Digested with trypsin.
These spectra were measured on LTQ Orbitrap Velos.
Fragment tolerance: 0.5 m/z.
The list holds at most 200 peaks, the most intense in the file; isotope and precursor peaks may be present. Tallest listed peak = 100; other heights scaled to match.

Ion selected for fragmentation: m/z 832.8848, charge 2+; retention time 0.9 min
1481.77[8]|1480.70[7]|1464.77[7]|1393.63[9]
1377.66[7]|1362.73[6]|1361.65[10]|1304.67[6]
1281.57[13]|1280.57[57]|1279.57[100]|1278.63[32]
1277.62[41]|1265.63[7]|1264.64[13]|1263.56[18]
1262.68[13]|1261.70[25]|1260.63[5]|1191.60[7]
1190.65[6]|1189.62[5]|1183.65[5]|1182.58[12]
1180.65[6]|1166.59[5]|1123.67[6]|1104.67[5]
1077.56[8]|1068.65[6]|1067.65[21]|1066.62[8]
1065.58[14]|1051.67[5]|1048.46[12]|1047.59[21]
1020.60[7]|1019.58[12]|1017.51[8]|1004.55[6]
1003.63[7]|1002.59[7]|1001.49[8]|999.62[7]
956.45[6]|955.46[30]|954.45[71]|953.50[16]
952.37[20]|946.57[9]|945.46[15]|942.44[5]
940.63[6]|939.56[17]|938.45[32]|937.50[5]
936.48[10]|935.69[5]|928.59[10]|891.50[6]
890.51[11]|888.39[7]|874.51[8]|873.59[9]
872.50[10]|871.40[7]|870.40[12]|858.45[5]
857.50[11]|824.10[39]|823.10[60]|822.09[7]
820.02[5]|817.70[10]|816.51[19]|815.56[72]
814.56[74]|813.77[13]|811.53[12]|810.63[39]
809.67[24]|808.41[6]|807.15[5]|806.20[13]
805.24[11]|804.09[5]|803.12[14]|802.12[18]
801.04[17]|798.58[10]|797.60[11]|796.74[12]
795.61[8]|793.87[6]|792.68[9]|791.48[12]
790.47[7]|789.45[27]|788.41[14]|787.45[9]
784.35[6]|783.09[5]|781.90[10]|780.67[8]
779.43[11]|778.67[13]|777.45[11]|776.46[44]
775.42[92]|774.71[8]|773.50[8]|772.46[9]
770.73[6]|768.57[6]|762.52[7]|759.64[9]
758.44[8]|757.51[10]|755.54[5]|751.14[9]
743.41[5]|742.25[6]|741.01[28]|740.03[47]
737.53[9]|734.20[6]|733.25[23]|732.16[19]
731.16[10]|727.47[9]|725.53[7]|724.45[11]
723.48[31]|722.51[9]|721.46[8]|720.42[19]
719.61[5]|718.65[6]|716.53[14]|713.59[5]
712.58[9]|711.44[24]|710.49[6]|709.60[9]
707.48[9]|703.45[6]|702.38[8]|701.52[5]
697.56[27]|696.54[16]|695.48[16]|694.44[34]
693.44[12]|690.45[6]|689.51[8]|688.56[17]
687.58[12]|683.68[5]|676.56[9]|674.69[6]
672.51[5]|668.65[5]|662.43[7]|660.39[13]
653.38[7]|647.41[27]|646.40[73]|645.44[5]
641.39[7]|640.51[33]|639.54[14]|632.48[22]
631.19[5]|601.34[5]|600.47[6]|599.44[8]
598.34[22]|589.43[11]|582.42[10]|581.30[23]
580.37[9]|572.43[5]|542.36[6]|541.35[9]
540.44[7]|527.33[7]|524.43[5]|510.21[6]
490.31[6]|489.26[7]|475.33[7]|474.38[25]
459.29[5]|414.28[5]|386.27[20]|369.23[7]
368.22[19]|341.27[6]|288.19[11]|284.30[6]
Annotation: none
What it could be: not identified
Neutral mass: 1663.755 Da